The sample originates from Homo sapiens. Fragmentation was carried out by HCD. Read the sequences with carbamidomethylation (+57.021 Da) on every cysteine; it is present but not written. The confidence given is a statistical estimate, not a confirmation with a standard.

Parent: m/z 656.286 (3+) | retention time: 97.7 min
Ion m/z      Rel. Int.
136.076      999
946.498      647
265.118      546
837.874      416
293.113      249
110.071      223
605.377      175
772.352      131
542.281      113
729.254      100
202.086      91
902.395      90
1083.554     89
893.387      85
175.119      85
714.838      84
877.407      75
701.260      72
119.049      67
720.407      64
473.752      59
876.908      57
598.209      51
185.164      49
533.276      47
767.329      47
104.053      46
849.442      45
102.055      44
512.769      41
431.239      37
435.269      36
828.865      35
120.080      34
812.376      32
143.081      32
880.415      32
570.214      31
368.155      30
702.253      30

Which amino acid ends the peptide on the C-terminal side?
Arginine, R.

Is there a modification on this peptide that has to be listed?
No, none to report.

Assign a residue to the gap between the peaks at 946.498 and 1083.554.
The step is 137.056; histidine (H) has residue mass 137.059 and matches it.

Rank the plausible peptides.
#1 YEMDDTEHPEDGIFIR: 99%

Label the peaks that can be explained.
175.119 y1; 435.269 y3; 605.377 y5; 720.407 y6; 849.442 y7; 946.498 y8; 473.752 y8^2+; 1083.554 y9; 542.281 y9^2+; 714.838 y12^2+; 772.352 y13^2+; 837.874 y14^2+; 902.395 y15^2+; 293.113 b2; 533.276 y9-18^2+; 828.865 y14-18^2+; 893.387 y15-18^2+; 265.118 a2; 368.155 internal TEH; 102.055 imm(E); 104.053 imm(M); 110.071 imm(H); 120.080 imm(F); 136.076 imm(Y)

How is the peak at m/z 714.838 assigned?
mz=714.838; ion=y12^2+; description=the last 12 residues (DTEHPEDGIFIR), charge 2+